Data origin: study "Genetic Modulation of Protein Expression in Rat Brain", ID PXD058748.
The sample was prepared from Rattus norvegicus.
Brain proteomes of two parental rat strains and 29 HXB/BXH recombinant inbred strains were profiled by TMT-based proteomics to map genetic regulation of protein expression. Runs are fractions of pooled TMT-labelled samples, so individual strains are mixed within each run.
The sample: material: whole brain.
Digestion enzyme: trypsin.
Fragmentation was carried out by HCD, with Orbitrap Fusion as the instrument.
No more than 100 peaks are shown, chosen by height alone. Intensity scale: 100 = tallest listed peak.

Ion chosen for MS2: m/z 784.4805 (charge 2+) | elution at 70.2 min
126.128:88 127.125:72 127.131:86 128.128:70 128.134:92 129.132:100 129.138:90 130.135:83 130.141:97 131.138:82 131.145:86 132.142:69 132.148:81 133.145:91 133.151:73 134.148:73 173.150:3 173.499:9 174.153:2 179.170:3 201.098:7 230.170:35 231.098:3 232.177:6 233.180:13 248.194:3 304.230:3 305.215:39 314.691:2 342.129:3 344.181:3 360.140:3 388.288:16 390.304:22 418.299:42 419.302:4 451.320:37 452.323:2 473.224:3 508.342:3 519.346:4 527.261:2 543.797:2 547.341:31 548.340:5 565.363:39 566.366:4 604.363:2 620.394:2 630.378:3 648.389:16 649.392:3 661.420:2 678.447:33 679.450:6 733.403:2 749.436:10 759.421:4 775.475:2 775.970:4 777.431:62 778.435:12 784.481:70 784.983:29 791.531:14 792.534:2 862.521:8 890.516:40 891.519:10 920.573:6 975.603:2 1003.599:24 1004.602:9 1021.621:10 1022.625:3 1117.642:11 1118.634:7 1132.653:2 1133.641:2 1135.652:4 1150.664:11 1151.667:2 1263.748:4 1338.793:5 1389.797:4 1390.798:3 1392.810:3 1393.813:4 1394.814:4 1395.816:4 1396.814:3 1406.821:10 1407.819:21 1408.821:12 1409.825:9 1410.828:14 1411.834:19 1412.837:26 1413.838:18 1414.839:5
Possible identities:
#1 (+304.21)-LETEILNK(+304.21): high
Chemical formula: C58[13C]14H124N12[15N]4O21 | Monoisotopic mass: 1566.9478 Da | Error: -0.9 ppm | Bond coverage: 7 of 7 | Source protein: WD repeat-containing protein 44 (Wdr44, Q9R037) | Residues: 164-171 | Observed mass: 1566.946 Da
What each peak is: 126.128 (reporter ion); 127.125 (reporter ion); 127.131 (reporter ion); 128.128 (reporter ion); 128.134 (reporter ion); 129.132 (reporter ion); 129.138 (reporter ion); 130.135 (reporter ion); 130.141 (reporter ion); 131.138 (reporter ion); 131.145 (reporter ion); 132.142 (reporter ion); 132.148 (reporter ion); 133.145 (reporter ion); 133.151 (reporter ion); 134.148 (reporter ion); 231.098 (int ET); 305.215 (tag ion); 342.129 (int ETE-18); 344.181 (int TEI); 360.140 (int ETE); 390.304 (a1); 418.299 (b1); 419.302 (b1+i); 451.320 (y1); 452.323 (y1+i); 473.224 (int ETEI); 519.346 (a2); 547.341 (b2); 548.340 (b2+i); 565.363 (y2); 566.366 (y2+i); 620.394 (a3); 630.378 (b3-18); 648.389 (b3); 649.392 (b3+i); 661.420 (y3-17); 678.447 (y3); 679.450 (y3+i); 749.436 (a4); 759.421 (b4-18); 775.475 (prec-18(2+)); 775.970 (prec-17(2+)); 777.431 (b4); 778.435 (b4+i); 784.481 (prec(2+)); 784.983 (prec(2+)+i); 791.531 (y4); 792.534 (y4+i); 862.521 (a5); 890.516 (b5); 891.519 (b5+i); 920.573 (y5); 975.603 (a6); 1003.599 (b6); 1004.602 (b6+i); 1021.621 (y6); 1022.625 (y6+i); 1117.642 (b7); 1132.653 (y7-18); 1133.641 (y7-17); 1150.664 (y7); 1151.667 (y7+i)